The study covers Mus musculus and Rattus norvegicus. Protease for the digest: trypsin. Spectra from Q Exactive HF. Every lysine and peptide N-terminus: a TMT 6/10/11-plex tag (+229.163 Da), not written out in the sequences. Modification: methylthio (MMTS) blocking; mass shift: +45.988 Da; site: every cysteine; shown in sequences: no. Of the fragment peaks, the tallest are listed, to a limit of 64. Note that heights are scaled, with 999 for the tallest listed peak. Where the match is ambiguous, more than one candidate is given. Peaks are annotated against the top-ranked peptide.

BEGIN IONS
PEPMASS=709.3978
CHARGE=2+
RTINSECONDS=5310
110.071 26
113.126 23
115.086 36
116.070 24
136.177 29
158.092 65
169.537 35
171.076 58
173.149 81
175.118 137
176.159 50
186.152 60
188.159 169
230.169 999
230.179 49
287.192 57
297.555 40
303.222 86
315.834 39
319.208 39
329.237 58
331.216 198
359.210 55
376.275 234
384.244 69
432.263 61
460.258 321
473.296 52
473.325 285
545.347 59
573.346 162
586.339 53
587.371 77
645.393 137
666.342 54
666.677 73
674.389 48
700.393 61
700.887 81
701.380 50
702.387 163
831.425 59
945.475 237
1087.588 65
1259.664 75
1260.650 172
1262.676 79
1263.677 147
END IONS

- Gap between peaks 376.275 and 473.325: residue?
  The gap comes to 97.050. The residue that fits is proline (P), residue mass 97.053.

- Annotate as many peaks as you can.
  y1 +K 376.275; y2 +P 473.325; y3 +N 587.371; y7 1087.588; b1 +T 331.216; b2 +E 460.258; b3 +L 573.346; b4 +E 702.387; b5 +E 831.425; b6 +N 945.475; a1 303.222; a2 432.263; a3 545.347; a4 674.389; parent-H2O 2+ 700.393; parent-NH3 2+ 700.887; cleaved tag 230.169

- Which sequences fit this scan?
  - TELEENPK [99%]

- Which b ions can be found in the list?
  b1, b2, b3, b4, b5 and b6.

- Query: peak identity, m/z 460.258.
  That's b2 at m/z 460.258, in other words the first 2 residues (TE), charge 1+.

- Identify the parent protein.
  Phosducin-like protein 3 (Pdcl3, Q4KLJ8, Rattus norvegicus), residues 207 to 214.

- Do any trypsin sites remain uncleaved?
  No, none.